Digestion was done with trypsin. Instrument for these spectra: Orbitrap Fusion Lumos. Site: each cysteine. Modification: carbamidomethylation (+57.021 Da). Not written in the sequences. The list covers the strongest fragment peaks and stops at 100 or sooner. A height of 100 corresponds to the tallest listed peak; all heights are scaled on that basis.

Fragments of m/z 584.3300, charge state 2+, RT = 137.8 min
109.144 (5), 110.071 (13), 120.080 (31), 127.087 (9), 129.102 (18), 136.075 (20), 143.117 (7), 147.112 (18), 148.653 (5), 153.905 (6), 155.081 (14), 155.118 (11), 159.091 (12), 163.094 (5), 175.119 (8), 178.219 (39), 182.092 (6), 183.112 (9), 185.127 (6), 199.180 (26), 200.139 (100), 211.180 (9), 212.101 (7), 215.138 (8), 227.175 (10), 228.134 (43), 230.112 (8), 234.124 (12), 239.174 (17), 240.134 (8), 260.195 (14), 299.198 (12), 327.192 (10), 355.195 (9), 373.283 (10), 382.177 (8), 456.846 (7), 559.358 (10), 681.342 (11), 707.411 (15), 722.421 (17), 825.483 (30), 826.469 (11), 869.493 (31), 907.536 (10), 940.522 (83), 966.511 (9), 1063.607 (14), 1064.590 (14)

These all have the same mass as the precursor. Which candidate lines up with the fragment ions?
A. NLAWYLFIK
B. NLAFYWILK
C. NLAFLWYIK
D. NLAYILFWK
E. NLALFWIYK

B fits best. Matching the b and y ions to the spectrum gives 5 for A, 8 for B, 6 for C, 4 for D and 4 for E.

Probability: 0.99
Assignments: 120.080 [imm F], 129.102 [y(1)-H2O+], 136.075 [imm Y], 147.112 [y(1)+], 159.091 [imm W], 185.127 [int LA], 199.180 [int IL-CO], 200.139 [a(2)+], 227.175 [int IL], 228.134 [b(2)+], 260.195 [y(2)+], 373.283 [y(3)+], 382.177 [int AFY], 559.358 [y(4)+], 722.421 [y(5)+], 869.493 [y(6)+], 940.522 [y(7)+]